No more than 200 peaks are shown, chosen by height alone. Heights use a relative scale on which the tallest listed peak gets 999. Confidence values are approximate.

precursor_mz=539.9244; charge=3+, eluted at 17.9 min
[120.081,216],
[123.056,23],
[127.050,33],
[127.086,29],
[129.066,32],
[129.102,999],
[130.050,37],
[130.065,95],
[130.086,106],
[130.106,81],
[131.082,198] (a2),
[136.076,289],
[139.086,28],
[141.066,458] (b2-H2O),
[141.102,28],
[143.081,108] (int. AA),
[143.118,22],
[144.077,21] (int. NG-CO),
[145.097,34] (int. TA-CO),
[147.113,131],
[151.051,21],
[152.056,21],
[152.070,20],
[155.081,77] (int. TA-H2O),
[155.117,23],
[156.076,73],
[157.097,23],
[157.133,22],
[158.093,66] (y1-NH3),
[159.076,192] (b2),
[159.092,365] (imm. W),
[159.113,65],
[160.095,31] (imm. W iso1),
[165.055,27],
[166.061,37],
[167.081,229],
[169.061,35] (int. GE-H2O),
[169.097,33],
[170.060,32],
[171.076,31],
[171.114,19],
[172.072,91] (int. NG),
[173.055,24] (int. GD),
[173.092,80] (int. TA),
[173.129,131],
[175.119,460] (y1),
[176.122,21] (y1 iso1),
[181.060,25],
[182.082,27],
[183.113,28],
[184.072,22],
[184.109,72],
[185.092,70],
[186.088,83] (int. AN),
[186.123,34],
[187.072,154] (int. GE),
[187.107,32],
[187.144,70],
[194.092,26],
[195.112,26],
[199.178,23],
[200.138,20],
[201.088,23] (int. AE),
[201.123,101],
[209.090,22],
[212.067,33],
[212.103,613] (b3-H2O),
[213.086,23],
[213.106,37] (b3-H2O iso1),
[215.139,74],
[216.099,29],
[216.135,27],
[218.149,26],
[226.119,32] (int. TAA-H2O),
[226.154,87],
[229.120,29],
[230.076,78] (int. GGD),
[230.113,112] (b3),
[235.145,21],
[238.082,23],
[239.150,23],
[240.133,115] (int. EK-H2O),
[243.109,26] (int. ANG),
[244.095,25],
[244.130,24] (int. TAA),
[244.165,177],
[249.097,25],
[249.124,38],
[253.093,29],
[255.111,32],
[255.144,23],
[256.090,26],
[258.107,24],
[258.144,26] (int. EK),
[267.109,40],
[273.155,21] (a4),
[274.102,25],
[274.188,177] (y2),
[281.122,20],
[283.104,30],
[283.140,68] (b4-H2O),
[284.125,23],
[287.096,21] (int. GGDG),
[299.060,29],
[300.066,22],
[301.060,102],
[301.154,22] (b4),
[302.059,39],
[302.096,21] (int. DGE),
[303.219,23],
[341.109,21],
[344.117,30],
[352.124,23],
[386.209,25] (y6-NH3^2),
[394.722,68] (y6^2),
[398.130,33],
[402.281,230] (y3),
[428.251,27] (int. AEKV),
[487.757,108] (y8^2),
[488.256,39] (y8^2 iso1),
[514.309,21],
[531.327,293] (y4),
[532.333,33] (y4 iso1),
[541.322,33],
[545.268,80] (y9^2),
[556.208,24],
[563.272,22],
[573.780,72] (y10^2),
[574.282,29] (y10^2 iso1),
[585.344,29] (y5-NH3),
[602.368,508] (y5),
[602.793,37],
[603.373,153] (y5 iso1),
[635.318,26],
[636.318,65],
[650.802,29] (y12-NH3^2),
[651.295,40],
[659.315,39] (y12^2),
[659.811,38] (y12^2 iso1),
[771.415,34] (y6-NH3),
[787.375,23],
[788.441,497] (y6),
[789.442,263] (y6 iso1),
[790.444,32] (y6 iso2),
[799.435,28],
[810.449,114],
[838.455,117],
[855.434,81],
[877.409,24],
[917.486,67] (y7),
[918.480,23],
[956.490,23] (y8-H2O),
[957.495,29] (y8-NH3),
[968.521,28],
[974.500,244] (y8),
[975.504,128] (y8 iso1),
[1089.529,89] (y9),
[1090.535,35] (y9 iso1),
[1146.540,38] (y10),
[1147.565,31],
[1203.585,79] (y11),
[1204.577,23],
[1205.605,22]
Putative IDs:
1. GTAANGGDGEWAEKVR	99%
Precursor error: -1.8 ppm | Explained intensity: 57% | Backbone bonds with an ion: 14 of 15 | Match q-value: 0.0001 | Neutral mass: 1616.751 Da | Peptide ends: one end was not made by the enzyme

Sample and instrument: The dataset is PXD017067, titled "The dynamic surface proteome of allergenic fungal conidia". Proteins were proteolysed with trypsin. The mass spectrometer used for acquisition was Q Exactive.